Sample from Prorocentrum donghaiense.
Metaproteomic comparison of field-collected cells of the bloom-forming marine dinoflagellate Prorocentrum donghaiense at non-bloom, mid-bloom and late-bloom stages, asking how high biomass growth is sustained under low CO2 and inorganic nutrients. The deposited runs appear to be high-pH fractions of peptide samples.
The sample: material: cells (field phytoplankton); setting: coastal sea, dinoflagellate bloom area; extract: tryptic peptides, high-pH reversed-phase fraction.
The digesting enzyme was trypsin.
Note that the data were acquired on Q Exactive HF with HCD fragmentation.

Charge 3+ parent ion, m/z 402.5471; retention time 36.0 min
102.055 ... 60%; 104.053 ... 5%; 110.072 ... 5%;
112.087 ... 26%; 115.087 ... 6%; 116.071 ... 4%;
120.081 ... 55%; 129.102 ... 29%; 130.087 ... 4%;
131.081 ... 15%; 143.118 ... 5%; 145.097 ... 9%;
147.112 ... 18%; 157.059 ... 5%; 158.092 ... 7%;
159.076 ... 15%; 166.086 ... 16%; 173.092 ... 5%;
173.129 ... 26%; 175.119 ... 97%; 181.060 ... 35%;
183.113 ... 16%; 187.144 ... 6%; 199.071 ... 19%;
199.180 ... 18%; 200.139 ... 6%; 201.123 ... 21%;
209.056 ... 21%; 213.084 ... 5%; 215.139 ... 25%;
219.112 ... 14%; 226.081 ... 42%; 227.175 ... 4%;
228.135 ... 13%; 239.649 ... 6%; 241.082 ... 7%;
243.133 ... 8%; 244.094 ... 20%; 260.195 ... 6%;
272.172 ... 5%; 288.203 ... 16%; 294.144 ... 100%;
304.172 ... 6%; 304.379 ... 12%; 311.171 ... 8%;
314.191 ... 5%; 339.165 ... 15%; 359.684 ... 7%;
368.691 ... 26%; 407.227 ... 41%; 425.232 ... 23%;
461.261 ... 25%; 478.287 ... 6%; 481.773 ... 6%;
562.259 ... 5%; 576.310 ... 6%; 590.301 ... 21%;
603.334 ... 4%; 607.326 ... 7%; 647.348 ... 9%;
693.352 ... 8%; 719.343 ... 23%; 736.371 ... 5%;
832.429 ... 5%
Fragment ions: y1 +R 175.119 | y3 +FR 478.287 | y3²⁺ 239.649 | y4 +E 607.326 | y4²⁺ 304.172 | y5 +E 736.371 | y5²⁺ 368.691 | y6²⁺ +L 425.232 | y7²⁺ +L 481.773 | b2 +EN 244.094 | y1-NH3 158.092 | y2-NH3 314.191 | y3-NH3 461.261 | y4-NH3 590.301 | y5-NH3 719.343 | y5-H2O²⁺ 359.684 | y6-NH3 832.429 | b2-H2O 226.081 | b3-H2O 339.165 | a1 102.055 | int(LL-CO) 199.180 | int(NL-CO) 200.139 | int(LE-CO) 215.139 | int(LL) 227.175 | int(NL) 228.135 | int(LE) 243.133 | int(EEFR) 562.259 | Imm-R-NH3 112.087 | Imm-F 120.081
Best hit: ENLLEEFRR, high, 99%
Chemical formula: C52H84N16O17
Precursor error: -0.5 ppm
Share of listed intensity explained: 52%
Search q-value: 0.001
Protein: SAP domain-containing protein (PCOR1329_LOCUS47747, A0ABN9UDY6)
Residues whose order the peaks leave open: E1-N2, F7-R8